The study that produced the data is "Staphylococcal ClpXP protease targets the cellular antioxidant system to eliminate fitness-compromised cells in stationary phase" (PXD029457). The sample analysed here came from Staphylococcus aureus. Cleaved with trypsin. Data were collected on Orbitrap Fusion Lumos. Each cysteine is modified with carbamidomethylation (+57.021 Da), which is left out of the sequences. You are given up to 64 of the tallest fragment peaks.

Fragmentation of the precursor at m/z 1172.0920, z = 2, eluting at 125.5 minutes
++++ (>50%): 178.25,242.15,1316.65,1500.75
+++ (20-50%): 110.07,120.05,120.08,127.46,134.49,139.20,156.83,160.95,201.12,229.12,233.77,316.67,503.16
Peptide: no confident match
Measured neutral mass: 2342.169 Da